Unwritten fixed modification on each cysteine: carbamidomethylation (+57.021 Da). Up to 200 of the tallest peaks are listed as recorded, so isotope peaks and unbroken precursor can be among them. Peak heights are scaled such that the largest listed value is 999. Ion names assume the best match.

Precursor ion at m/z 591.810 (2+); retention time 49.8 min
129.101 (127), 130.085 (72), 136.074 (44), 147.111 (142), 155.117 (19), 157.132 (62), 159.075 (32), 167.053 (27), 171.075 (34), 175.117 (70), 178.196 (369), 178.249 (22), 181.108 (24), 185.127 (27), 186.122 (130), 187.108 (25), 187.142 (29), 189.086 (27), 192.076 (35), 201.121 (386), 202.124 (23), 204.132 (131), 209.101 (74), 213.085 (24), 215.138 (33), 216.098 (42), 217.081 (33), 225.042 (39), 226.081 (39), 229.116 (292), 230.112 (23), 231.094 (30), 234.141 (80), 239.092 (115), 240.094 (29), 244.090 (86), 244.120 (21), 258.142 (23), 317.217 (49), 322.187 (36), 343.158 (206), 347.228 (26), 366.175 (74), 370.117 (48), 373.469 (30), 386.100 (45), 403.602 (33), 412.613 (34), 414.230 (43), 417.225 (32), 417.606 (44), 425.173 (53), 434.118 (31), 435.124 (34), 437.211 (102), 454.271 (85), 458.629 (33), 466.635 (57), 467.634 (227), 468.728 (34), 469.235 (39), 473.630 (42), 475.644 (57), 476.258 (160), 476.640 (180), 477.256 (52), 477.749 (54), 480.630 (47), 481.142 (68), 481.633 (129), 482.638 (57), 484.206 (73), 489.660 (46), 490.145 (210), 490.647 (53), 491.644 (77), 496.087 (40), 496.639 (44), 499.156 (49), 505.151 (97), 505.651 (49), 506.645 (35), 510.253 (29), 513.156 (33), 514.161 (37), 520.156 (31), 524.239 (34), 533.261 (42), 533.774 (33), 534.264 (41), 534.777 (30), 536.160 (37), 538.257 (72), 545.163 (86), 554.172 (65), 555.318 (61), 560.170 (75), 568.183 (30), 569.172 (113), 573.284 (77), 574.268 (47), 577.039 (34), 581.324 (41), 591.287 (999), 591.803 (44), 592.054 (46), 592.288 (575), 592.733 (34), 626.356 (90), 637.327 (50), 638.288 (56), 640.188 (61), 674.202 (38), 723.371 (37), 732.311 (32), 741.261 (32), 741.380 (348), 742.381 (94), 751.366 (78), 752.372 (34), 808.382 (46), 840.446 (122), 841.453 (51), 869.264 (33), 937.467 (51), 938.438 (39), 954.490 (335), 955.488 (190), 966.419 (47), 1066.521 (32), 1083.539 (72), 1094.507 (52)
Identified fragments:
- y1 +K, 147.11
- y2 +G, 204.13
- y3 +I, 317.22
- y4 +H, 454.27
- y5 +T, 555.32
- y6 +A, 626.36
- y7 +D, 741.38
- y8 +V, 840.45
- y9 +N, 954.49
- y9 2+, 477.75
- y10 +E, 1083.54
- b2 +VE, 229.12
- b3 +N, 343.16
- y1-H2O, 129.10
- y1-NH3, 130.09
- y2-H2O, 186.12
- y2-NH3, 187.11
- y7-H2O, 723.37
- y9-NH3, 937.47
- y9-NH3 2+, 469.24
- y10-H2O 2+, 533.26
- a2, 201.12
- prec 2+, 591.80
- int. DATH, 425.17
- a2 M+1, 202.12
- y7 M+1, 742.38
- y8 M+1, 841.45
- y9 M+1, 955.49
Sequence: VENVDATHIGK
Posterior probability: 99%
PTMs: none | Elemental formula: C50H83N15O18 | Monoisotopic mass: 1181.6041 Da | Backbone bonds with an ion: 10 of 10 | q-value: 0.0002 | Measured neutral mass: 1181.605 Da

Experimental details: The sample comes from Homo sapiens. Experimental condition: material: hemodialysis membrane eluate; clinical group: end stage renal disease; treatment: hemodialysis; extract: chaotropic buffer elution; method: Orbitrap Fusion Lumos. Protease used: trypsin. Fragmentation | HCD.